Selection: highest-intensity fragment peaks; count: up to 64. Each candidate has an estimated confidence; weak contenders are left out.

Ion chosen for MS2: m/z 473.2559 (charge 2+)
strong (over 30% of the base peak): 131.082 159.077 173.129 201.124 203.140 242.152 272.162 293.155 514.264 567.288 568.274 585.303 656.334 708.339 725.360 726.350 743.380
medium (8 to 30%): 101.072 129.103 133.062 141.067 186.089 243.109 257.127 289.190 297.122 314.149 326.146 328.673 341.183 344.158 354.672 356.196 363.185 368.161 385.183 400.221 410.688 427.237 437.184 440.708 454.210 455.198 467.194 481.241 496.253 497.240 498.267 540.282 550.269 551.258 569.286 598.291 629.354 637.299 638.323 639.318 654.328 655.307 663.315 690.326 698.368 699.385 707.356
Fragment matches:
b6: 585.30
y2: 203.14
int. SI-CO: 173.13
b6-NH3: 568.27
b2: 159.08
b8-H2O: 725.36
int. SI: 201.12
b5: 514.26
b8: 743.38
a2: 131.08
b3: 272.16
int. LQ: 242.15
b8-NH3: 726.35
b7: 656.33
b6-H2O: 567.29
b7-NH3: 639.32
b4: 400.22
int. QN: 243.11
b5-NH3: 497.24
b7-H2O: 638.32
int. QNA: 314.15
int. NA: 186.09
int. NAAS: 344.16
imm. Q: 101.07
int. NAA: 257.13
b5-H2O: 496.25
int. LQN: 356.20
int. QNAA: 385.18
b2-H2O: 141.07
Likeliest peptide: SALQNAASIA
Probability correct: 99%
Modifications: none
Molecular formula: C39H68N12O15
Share of listed intensity explained: 64%
Bonds covered: 7 of 9
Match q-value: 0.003
Neutral mass: 944.497 Da
Order not shown by the fragments: S1-A2, I9-A10

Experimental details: Biological source: Desulfofundulus sp. TPOSR. The sample: strain: TPOSR (DSM 110707); genome: GCF_011393055.1; material: cells; treatment: methanol (20 mM) as electron donor; time: mid-exponential phase. Proteolytic enzyme: trypsin. These are HCD spectra acquired on Orbitrap Exploris 480.